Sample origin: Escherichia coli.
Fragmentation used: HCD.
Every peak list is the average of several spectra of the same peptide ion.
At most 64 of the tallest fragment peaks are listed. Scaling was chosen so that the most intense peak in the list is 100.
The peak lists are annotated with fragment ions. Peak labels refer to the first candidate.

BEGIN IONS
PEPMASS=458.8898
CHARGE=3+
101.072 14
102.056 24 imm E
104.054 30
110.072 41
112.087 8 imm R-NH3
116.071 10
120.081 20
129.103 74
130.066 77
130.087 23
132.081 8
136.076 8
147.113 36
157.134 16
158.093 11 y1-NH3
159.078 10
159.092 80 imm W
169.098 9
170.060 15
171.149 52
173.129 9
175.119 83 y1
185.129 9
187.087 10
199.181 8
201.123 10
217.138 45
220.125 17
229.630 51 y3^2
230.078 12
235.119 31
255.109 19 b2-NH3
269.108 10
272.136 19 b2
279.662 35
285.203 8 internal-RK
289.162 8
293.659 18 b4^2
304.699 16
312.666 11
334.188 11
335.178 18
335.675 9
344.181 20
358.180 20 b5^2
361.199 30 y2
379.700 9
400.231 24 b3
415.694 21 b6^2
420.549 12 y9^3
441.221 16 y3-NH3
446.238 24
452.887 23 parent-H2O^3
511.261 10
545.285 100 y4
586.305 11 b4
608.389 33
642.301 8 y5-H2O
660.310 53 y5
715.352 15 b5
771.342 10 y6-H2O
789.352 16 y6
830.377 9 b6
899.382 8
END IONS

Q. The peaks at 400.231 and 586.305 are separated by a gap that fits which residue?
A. Between the peaks lies a gap of 186.074, matching tryptophan (W), for which the residue mass is 186.079.

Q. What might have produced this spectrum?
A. DRKWEDSPWR [99%]